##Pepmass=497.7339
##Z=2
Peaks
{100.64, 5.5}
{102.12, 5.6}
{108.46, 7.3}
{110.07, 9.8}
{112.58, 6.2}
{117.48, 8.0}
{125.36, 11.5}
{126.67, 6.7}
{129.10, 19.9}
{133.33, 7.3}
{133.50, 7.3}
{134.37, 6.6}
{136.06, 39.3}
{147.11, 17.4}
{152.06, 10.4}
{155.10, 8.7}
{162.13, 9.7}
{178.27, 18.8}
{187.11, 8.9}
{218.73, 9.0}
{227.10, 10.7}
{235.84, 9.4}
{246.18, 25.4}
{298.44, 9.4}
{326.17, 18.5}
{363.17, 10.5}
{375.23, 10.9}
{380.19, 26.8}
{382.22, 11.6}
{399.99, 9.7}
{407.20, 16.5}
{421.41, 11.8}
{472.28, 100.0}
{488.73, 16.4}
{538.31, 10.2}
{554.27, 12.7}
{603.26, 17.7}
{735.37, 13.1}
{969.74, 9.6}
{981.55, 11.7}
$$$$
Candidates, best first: {"QNS(ph)IPEVK": "99%"}
Modified residues: phosphorylation on S3
Chemical formula: C39H68N11O17P
Calculated mass: 993.4532 Da
Intensity explained: 36%
Marked peaks: 129.10 -> y1-H2O; 147.11 -> y1; 246.18 -> y2; 326.17 -> internal-PEV; 375.23 -> y3; 472.28 -> y4; 488.73 -> parent-H2O++

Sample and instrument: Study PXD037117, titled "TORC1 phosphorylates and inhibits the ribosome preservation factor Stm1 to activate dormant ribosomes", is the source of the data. Organisms in this study: Saccharomyces cerevisiae and Homo sapiens. Sample conditions: extract: phosphopeptides (Fe(III)-IMAC enrichment). Instrument of acquisition: Orbitrap Fusion Lumos.